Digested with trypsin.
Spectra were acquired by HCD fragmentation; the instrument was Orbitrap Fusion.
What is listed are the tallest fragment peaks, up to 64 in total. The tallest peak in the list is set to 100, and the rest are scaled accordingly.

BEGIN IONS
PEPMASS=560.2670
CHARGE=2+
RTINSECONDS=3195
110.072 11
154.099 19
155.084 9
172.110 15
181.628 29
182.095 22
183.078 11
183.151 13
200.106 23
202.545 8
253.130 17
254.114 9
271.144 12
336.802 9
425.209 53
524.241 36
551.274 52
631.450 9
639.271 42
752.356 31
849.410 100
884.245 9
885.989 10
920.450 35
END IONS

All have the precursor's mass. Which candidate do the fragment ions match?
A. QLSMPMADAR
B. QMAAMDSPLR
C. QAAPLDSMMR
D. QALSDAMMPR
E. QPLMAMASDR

Choice C, QAAPLDSMMR. Matched b and y ions by option: 0 for A, 0 for B, 8 for C, 2 for D and 0 for E.

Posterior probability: 0.99
Peak identities: {"a2+": 172.11, "b2-H2O+": 182.10, "b2-NH3+": 183.08, "b2+": 200.11, "b3+": 271.14, "y7++": 425.21, "y4+": 524.24, "precursor-H2O++": 551.27, "y5+": 639.27, "y6+": 752.36, "y7+": 849.41, "y8+": 920.45}